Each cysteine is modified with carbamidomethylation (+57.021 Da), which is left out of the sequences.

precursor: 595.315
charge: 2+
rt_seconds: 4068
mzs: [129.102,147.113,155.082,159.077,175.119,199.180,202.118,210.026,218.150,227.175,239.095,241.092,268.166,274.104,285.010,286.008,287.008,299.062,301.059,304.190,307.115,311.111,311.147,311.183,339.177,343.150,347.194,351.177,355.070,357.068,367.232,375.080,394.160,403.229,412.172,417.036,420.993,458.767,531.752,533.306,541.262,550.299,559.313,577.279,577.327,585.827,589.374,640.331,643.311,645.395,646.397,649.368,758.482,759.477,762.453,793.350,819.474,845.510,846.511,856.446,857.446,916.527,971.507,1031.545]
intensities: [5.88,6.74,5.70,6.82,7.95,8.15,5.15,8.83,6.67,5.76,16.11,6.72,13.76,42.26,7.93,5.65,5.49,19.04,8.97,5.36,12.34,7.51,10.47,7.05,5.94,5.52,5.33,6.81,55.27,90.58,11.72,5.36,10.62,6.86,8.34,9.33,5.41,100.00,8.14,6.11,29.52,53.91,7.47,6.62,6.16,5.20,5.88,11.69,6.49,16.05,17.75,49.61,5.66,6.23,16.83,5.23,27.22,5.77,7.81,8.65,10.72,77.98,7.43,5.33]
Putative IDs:
1. TGDPGIVFIDR (prob. 0.65)
2. TGDPGLVFIDR (prob. 0.35)
These differ only by I and L, which have the same mass.
Neutral mass: 1188.615 Da
Matched peaks, taking the likeliest candidate:
155.082  internal-PG
159.077  b2
175.119  y1
268.166  internal-PGI
274.104  b3
367.232  internal-PGIV
403.229  y3
458.767  y8^2
541.262  b6
550.299  y4
640.331  b7
649.368  y5
762.453  y6
819.474  y7
916.527  y8
1031.545  y9

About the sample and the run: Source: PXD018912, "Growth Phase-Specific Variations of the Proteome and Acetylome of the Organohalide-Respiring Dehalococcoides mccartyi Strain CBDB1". The sample was prepared from Dehalococcoides mccartyi CBDB1. Experimental condition: strain: CBDB1; material: cells; medium: carbonate-buffered synthetic medium with acetate, hydrogen and 1,2,3-trichlorobenzene. The proteins underwent trypsin digestion.